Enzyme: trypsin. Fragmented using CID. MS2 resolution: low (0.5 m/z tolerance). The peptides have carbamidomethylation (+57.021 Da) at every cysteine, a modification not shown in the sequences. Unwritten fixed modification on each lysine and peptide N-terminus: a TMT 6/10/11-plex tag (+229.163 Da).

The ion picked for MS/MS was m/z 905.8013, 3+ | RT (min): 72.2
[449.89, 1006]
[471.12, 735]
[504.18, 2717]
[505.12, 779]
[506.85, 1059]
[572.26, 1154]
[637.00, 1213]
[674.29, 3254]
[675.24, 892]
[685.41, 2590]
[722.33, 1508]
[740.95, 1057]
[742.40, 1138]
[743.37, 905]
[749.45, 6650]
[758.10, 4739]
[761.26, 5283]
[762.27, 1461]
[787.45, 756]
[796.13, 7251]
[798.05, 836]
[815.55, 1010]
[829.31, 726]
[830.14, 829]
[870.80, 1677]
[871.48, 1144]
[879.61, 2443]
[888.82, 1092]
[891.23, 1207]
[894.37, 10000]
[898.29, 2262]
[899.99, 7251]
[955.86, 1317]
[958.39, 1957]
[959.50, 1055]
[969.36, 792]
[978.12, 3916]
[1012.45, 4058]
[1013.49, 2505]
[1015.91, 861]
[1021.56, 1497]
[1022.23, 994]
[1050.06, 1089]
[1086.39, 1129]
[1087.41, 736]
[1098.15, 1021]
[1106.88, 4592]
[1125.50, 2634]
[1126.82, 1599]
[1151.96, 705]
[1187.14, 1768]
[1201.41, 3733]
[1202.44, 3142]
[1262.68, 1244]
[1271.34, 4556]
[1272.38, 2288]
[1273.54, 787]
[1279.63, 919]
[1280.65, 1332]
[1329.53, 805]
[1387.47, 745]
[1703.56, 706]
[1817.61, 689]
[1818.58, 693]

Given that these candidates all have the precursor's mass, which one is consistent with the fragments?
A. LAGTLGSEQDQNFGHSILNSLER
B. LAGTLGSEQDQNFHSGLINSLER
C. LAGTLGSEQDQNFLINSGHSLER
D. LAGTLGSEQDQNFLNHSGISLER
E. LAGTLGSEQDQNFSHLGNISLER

D fits best. Ion matches (b and y): 21 for A, 21 for B, 25 for C, 32 for D and 22 for E.

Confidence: 99%
Ion assignments: y8^2 449.89 | b3 471.12 | y4 504.18 | y4+i 505.12 | y9^2 506.85 | b4 572.26 | y11^2 637.00 | y6 674.29 | y6+i 675.24 | b5 685.41 | b12^2 722.33 | b6 742.40 | y13^2 758.10 | y7 761.26 | y7+i 762.27 | b13^2 796.13 | y14^2 815.55 | b7 829.31 | y15-17^2 or y15-18^2 870.80 | y15^2 879.61 | y8 898.29 | precursor-18^3 899.99 | b8 958.39 | b8+i 959.50 | b16^2 978.12 | y9 1012.45 | y9+i 1013.49 | y18^2 1015.91 | b17^2 1021.56 | b18^2 1050.06 | b9 1086.39 | b9+i 1087.41 | b19^2 1106.88 | y10 1125.50 | y21^2 1151.96 | y22^2 1187.14 | b10 1201.41 | b10+i 1202.44 | b22^2 1271.34 | b11 1329.53